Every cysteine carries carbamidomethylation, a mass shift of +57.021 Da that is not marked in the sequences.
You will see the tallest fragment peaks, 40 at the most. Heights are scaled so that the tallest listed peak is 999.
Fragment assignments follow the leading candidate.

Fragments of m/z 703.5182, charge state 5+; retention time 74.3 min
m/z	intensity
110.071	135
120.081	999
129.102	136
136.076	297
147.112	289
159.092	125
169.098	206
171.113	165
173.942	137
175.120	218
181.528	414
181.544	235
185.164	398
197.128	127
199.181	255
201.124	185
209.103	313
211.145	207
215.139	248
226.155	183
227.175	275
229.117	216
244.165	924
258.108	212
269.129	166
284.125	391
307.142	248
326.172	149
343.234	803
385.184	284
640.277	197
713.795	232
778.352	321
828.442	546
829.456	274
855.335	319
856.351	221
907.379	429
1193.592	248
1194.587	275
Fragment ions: y1+ +K 147.112, y2+ +C 307.142, y6+ 778.352, y7+ +E 907.379, b2+ +AH 209.103, b11++ 640.277, b12++ +M[Oxidation] 713.795, b15++ +PAD 855.335, y1-H2O+ 129.102, internal-AAD 258.108, internal-PAD 284.125, internal-DLP 326.172, immonium H 110.071, immonium F 120.081
Candidate: AHCLSEVEHDTM[Oxidation]PADLPAIAADFVEDQEVCK, highly likely, 90%
Molecular formula: C148H229N39O54S3
Monoisotopic mass: 3512.5534 Da
Mass error: +0.3 ppm
Explained intensity: 36%
Protein: Albumin (Alb, P07724)
Protein's organism: Mus musculus
Order not fixed by the main ion series: A1-H2, C3-T11, P13-D15, L16-V24, D26-V29

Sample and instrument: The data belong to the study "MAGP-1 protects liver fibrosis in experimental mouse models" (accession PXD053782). The sample material stems from Mus musculus. Liver decellularized with NaCl then SDS and acetone wash; reduced, alkylated, PNGase F deglycosylated, digested with Lys-C and trypsin, C18 desalted; nanoLC on C18 column, Orbitrap Eclipse with FAIMS, label-free DDA with HCD. Conditions of this sample: material: liver extracellular matrix scaffold; genotype: wild type (Mfap2+/+ littermate); treatment: carbon tetrachloride (CCl4) injection; time: 8 weeks of CCl4; extract: decellularized insoluble matrix, in-solution digest. Proteolysis was carried out with trypsin. Ions fragmented via HCD.